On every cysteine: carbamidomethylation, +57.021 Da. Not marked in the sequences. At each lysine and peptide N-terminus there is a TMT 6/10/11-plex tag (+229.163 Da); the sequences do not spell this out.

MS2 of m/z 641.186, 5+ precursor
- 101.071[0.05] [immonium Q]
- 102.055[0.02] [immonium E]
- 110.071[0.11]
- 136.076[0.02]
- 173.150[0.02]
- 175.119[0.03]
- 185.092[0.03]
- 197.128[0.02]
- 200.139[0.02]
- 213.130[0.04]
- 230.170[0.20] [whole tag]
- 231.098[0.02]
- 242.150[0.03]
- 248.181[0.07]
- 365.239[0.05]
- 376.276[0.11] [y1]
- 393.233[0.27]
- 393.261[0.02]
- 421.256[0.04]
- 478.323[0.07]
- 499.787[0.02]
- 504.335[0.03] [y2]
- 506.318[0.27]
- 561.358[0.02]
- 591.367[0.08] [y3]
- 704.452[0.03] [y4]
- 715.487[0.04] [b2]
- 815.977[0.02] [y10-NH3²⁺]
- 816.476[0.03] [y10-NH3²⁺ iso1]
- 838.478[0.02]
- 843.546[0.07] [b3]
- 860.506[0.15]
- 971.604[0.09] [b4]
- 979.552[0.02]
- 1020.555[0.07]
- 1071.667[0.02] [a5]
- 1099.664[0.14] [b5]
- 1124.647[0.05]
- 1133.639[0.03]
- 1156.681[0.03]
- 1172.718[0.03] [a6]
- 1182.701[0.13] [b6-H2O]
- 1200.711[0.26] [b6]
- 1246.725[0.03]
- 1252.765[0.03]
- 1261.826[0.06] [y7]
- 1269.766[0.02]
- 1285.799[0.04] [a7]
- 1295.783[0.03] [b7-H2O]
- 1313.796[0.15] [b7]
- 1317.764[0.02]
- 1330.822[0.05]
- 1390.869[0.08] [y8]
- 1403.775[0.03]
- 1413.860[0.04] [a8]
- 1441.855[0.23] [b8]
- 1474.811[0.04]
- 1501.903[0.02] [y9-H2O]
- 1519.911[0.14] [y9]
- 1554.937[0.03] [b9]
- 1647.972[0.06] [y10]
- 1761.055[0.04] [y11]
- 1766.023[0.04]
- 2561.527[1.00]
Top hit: QKQQQTLQLQEESKLLSQK
Chance of being right: 99%
Other possibilities: -
Modifications: only the fixed ones; Formula: C129[13C]16H249N33[15N]4O42; Monoisotopic mass: 3200.8904 Da; Bonds covered: 15 of 18; Observed mass: 3200.894 Da; Stretches of unproven order: Q1-K2, S13-L15

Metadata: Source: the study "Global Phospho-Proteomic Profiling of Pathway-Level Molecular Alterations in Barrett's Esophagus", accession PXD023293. Origin (species): Homo sapiens. Conditions of this sample: material: esophageal biopsy; multiplexed: Barrett's esophagus, paired adjacent normal and non-Barrett's control biopsies. Digestion protease: trypsin. The data come from Q Exactive HF-X. Peaks come from MaxQuant's processed lists, in which most multiply charged fragments are given as 1+.